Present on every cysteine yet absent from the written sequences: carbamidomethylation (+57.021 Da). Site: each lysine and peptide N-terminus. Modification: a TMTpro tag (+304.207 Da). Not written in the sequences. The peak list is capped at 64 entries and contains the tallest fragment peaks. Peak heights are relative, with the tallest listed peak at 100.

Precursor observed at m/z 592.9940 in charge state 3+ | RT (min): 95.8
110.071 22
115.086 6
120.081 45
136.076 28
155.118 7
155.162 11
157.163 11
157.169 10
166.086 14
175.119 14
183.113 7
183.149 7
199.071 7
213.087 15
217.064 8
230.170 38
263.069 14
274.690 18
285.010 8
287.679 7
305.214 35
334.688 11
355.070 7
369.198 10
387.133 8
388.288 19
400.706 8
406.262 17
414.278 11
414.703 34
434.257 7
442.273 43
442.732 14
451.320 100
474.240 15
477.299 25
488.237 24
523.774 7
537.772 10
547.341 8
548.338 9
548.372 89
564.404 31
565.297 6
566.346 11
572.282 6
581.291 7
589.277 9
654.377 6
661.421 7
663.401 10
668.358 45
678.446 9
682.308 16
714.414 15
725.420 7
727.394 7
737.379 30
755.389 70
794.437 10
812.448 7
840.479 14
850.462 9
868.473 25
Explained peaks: 120.081 [Imm-F] | 274.690 [y2++] | 305.214 [intact tag] | 406.262 [b1] | 451.320 [y1] | 548.372 [y2] | 663.401 [y3] | 668.358 [b3] | 727.394 [a4] | 737.379 [b4-H2O] | 755.389 [b4] | 840.479 [a5] | 850.462 [b5-H2O] | 868.473 [b5]
Candidate sequences:
1. TFDSIVM(+15.99)DPK, 99%
Chemical formula: C67[13C]14H131N13[15N]4O24S
Theoretical neutral mass: 1775.9625 Da
Explained intensity: 44%
Bond coverage: 7 of 9
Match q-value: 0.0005
Protein match: Protein disulfide-isomerase A4 (PDIA4, P13667)
Residues: 534-543
Precursor neutral mass: 1775.960 Da
Order not shown by the fragments: F2-D3, V6-M7

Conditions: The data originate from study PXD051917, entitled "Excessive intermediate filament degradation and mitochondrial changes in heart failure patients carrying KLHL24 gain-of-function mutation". organism=Homo sapiens. Proteolysis: trypsin. For these measurements the instrument was Orbitrap Exploris 480 and fragmentation was done by HCD.